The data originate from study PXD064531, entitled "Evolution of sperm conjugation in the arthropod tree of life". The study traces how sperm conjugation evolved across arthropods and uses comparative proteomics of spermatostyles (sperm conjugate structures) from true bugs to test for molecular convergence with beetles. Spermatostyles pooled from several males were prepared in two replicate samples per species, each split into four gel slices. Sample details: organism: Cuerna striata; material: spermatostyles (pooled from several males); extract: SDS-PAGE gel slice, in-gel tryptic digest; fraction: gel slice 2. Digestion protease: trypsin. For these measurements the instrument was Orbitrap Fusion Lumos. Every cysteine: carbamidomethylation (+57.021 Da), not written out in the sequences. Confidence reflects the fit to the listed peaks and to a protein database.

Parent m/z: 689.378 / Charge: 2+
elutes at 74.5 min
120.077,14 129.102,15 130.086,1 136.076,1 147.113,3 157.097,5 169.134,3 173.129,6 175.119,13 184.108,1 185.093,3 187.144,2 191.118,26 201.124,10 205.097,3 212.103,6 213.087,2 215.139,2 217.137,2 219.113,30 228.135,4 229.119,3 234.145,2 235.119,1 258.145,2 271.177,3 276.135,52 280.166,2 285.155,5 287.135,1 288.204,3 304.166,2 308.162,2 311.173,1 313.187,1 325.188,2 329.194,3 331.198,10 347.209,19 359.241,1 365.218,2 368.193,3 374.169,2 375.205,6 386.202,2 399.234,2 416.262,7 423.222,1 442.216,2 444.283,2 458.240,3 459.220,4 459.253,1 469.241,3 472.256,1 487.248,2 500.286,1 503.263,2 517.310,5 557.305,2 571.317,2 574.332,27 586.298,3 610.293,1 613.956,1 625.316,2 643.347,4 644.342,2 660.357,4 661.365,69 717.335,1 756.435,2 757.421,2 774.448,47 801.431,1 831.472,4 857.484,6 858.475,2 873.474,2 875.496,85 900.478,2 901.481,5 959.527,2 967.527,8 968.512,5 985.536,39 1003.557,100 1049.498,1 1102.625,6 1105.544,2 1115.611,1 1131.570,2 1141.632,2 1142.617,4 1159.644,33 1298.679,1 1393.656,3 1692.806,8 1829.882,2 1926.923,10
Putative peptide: AFGVQTLSGTGALR
Match confidence: secure
Lower-ranked matches: none
Molecular formula: C60H100N18O19 | Bonds covered: 12 of 13 | Residues the ladder does not order: A1-F2
Assignments: {"y10": 1003.557, "y9": 875.496, "y7": 661.365, "b3": 276.135, "y8": 774.448, "y10-H2O": 985.536, "y12": 1159.644, "b2": 219.113, "y6": 574.332, "a2": 191.118, "a4": 347.209, "internal GV-CO": 129.102, "y1": 175.119, "internal LS": 201.124, "y4": 416.262, "internal LS-CO": 173.129, "y11": 1102.625, "b4": 375.205, "y9-H2O": 857.484, "internal GVQ": 285.155, "y5": 517.310, "internal GV": 157.097, "y7-H2O": 643.347, "y12-NH3": 1142.617, "internal VQ": 228.135, "y2-NH3": 271.177, "internal FG": 205.097, "b6-H2O": 586.298, "y2": 288.204, "internal FGV": 304.166, "y7-NH3": 644.342, "y9-NH3": 858.475, "y12-H2O": 1141.632, "y6-NH3": 557.305, "internal GVQT": 386.202, "y8-NH3": 757.421, "internal TL": 215.139, "y12-H2O^2": 571.317, "internal LSG": 258.145, "y8-H2O": 756.435, "b5": 503.263, "internal TL-CO": 187.144, "y4-NH3": 399.234, "y3": 359.241, "y5-NH3": 500.286, "internal GTGA": 287.135}
Apparently also in the isolation window: DLEM[Oxidation]NVSELPSK (2+), giving y1 147.113, b2 229.119, y2 234.145, y3 331.198, y4 444.283, y6 660.357, y8 873.474